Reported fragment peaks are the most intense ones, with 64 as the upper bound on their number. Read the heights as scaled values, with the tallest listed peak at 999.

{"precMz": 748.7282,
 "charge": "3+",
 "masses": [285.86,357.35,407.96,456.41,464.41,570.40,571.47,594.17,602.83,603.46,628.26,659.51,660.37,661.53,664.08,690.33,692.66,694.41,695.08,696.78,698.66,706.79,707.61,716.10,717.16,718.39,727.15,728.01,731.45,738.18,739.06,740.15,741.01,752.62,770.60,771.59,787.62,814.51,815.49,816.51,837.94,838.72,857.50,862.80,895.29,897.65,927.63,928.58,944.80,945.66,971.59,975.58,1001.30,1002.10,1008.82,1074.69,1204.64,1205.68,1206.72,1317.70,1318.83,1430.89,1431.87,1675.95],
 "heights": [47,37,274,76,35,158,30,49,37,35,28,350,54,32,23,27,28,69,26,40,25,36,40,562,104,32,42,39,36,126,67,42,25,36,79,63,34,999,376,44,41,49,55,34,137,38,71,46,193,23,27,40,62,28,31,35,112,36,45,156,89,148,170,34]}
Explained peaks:
mz,ion
814.51,y7
407.96,y7++
927.63,y8 +L
464.41,y8++
694.41,y12++
738.18,y13++ +S
787.62,y14++ +V
895.29,y17++ +GGT
944.80,y18++ +V
1001.30,y19++ +I
357.35,b3 +NEI
770.60,b8
857.50,b9 +S
1204.64,b12 +PSY
1317.70,b13 +I
659.51,b13++
1430.89,b14 +L
716.10,b14++
971.59,b19++
570.40,y5 or b6
815.49,y7 13C
928.58,y8 13C
1205.68,b12 13C
1318.83,b13 13C
Ranking:
1. NEIVGGTVSPSYILPM(+15.99)PGLQR, probability 0.99
Mods: oxidation on M16 | Chemical formula: C99H162N26O31S | Theoretical neutral mass: 2243.1620 Da | Precursor mass error: +0.3 ppm | Backbone bonds with an ion: 10 of 20 | Observed mass: 2243.163 Da | Order not shown by the fragments: N1-E2, G5-T7, P10-Y12, P15-L19, Q20-R21

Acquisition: Species listed for the study: Bathymodiolus thermophilus and Bathymodiolus azoricus. Sample conditions: material: gill tissue. The digest was prepared with trypsin. Expect fragment mass errors of up to 0.5 m/z.